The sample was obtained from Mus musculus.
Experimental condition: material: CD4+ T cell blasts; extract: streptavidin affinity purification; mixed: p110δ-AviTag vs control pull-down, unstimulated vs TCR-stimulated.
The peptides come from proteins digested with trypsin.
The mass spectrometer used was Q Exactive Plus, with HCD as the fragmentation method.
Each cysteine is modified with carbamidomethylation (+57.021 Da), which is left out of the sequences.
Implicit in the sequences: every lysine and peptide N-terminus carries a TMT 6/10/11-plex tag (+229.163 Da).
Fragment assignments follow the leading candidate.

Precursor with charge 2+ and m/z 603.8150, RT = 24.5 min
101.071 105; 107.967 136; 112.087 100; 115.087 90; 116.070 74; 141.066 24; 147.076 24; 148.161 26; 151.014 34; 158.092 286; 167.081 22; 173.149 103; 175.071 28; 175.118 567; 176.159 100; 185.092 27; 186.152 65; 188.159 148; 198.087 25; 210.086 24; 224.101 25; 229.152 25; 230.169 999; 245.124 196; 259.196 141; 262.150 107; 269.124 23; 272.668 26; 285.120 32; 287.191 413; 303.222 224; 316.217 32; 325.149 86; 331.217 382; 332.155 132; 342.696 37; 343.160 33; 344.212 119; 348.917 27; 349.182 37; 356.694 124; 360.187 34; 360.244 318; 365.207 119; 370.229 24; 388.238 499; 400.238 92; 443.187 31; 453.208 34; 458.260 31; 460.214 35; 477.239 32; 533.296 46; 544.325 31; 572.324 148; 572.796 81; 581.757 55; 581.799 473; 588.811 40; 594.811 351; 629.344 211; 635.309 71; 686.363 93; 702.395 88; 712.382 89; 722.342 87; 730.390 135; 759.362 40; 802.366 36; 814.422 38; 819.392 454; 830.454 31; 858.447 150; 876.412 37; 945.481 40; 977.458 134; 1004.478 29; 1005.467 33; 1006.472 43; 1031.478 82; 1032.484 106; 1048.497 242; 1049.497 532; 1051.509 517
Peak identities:
y1 +R: 175.118
y2 +S: 262.150
y3 +S: 349.182
y4 +Q: 477.239
y6 +GT: 635.309
y7 +S: 722.342
y8 +P: 819.392
b1 +G: 287.191
b2 +T: 388.238
b4 +PS: 572.324
b5 +G: 629.344
b6 +T: 730.390
b7 +Q: 858.447
b8 +S: 945.481
y1-NH3: 158.092
y2-NH3: 245.124
y3-NH3: 332.155
y4-NH3: 460.214
y8-NH3: 802.366
b2-H2O: 370.229
b6-H2O: 712.382
a1: 259.196
a2: 360.244
a4: 544.325
a6: 702.395
a7: 830.454
precursor-H2O^2+: 594.811
internal-SS-CO: 147.076
internal-PS-H2O: 167.081
internal-SS: 175.071
internal-PS: 185.092
internal-TPSG: 343.160
imm Q: 101.071
imm R-NH3: 112.087
whole tag: 230.169
Putative IDs: {"GTPSGTQSSR": "confident"}
Modified residues: only the fixed ones
Monoisotopic mass: 1205.6203 Da
Error: -4.0 ppm
Explained intensity: 55%
Bonds covered: 9 of 9
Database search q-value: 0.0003
Species: Mus musculus
Precursor neutral mass: 1205.615 Da
Order taken from the database: none